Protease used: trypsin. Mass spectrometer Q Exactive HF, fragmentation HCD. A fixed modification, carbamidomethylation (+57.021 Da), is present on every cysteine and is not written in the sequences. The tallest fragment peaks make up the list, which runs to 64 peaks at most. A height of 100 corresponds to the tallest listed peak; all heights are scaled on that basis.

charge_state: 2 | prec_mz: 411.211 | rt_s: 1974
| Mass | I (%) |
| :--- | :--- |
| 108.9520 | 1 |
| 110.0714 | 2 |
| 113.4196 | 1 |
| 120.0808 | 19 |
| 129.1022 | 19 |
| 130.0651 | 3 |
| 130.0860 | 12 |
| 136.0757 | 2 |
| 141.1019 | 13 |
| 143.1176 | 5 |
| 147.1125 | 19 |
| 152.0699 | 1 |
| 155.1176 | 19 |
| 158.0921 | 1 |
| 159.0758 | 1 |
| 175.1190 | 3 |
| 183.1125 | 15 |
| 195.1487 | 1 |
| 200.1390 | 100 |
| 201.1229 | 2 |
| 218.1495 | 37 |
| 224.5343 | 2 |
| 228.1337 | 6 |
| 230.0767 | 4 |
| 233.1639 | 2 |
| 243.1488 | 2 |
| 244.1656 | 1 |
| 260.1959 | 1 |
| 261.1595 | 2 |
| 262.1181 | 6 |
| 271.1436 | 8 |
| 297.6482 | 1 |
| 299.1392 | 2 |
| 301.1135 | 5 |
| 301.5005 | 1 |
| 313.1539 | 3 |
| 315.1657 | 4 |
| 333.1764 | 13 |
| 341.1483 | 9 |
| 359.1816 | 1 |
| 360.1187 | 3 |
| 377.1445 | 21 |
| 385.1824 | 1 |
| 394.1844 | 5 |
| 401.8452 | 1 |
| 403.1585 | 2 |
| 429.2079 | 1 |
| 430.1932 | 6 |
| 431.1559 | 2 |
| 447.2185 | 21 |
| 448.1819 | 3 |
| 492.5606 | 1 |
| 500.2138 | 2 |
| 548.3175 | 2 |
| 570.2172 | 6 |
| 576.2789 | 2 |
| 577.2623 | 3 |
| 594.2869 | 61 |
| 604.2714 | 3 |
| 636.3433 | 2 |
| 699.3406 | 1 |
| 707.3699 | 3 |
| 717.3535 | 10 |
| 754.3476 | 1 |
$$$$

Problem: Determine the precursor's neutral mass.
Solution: Subtract 1.00728 from the m/z and multiply the result by 2: 820.407 Da.

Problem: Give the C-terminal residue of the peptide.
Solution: Lysine, written K.

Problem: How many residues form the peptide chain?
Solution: Peptide length = 7 residues.

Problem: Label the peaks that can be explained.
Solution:
F immonium	120.0808
y_1-H2O	129.1022
y_1-NH3	130.0860
y_1	147.1125
a_2	200.1390
y_2-NH3	201.1229
y_2	218.1495
b_2	228.1337
ND internal	230.0767
IF-CO internal	233.1639
IF internal	261.1595
FN internal	262.1181
y_5²⁺	297.6482
NDA internal	301.1135
y_3-H2O	315.1657
y_3	333.1764
FND internal	377.1445
y_4-H2O	429.2079
y_4-NH3	430.1932
y_4	447.2185
FNDA internal	448.1819
y_5-H2O	576.2789
y_5-NH3	577.2623
y_5	594.2869
b_5	604.2714
y_6	707.3699

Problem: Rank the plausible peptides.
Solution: NIFNDAK
Conf.: firm, 99%
Lower-ranked matches: nothing close